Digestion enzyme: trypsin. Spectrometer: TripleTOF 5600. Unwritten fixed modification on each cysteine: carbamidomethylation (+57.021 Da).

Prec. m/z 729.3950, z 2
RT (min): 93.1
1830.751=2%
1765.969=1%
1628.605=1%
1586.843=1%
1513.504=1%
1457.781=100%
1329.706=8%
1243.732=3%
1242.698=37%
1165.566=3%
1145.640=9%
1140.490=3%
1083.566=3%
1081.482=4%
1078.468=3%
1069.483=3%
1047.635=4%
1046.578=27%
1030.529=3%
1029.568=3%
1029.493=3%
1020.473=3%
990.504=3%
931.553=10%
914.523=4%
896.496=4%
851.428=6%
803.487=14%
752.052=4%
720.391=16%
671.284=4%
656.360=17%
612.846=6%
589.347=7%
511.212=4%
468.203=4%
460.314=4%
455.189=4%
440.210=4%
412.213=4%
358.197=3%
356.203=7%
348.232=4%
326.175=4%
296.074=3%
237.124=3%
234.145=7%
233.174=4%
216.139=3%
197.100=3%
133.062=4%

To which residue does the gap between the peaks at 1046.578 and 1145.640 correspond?
The residue mass of valine (V) is 99.068, which matches the gap of 99.062.

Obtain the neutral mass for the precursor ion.
1456.775 Da. Working: subtract the proton mass 1.00728 from the m/z, then multiply by 2.

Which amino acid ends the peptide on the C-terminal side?
Lysine (K)

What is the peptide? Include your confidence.
- AGSPVDQTIELLSK: almost certain, 99%

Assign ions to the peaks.
1457.78: prec
1242.70: y11
1046.58: y9
656.36: y12-18^2
720.39: prec-18^2
803.49: y7
931.55: y8
1145.64: y10
1329.71: y12
234.15: y2
589.35: y5
612.85: y11-18^2
851.43: b9-18
412.21: b5
460.31: y4
914.52: y8-17

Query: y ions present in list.
y2, y4, y5, y7, y8, y9, y10, y11 and y12.

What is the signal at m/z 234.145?
The signal at m/z 234.145 is annotated y2: the last 2 residues (SK), charge 1+.

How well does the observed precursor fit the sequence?
Taking 729.3959 as the calculated m/z, the error equals -1.3 ppm.